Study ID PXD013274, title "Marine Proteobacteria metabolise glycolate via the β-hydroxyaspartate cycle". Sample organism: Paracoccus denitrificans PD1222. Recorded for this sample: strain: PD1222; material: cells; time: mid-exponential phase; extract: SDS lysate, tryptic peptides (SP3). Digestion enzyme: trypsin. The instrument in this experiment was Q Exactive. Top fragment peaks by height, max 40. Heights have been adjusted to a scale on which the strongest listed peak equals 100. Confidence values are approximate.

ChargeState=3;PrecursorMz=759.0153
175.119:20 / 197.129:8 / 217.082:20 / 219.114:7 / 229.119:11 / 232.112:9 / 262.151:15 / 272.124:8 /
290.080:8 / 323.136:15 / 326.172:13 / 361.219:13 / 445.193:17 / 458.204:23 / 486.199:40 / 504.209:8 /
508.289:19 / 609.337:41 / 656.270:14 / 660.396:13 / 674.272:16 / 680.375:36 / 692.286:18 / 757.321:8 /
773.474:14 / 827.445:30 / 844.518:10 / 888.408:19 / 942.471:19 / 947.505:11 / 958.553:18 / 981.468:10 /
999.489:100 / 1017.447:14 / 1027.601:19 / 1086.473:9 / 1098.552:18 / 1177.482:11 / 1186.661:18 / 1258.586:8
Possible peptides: {"EPGGYSTPVEC[+57.0215]VGDFATFVSR": 0.99}
PTMs: carbamidomethylation on C11
Calculated mass: 2274.0263 Da
Precursor error: -1.0 ppm
Share of listed intensity explained: 72%
Bonds covered: 14 of 20
From protein: Aspartate-semialdehyde dehydrogenase (asd, A1B5R5)
Protein positions: 277-297
Taxon: Paracoccus denitrificans
Measured neutral mass: 2274.024 Da
Order not fixed by the main ion series: E1-Y5, S6-T7, P8-V9
Identified fragments: {"y1": 175.119, "internal-PV": 197.129, "internal-FA": 219.114, "internal-VE": 229.119, "y2": 262.151, "internal-VGD": 272.124, "internal-EC[+57.0215]": 290.080, "b4-H2O": 323.136, "internal-PVE": 326.172, "y3": 361.219, "b5-H2O": 486.199, "b5": 504.209, "y4": 508.289, "y5": 609.337, "b7-H2O": 674.272, "y6": 680.375, "b7": 692.286, "y7": 827.445, "b9": 888.408, "y8": 942.471, "y9-H2O": 981.468, "y9": 999.489, "b10": 1017.447, "y10": 1098.552, "b11": 1177.482, "y11": 1258.586}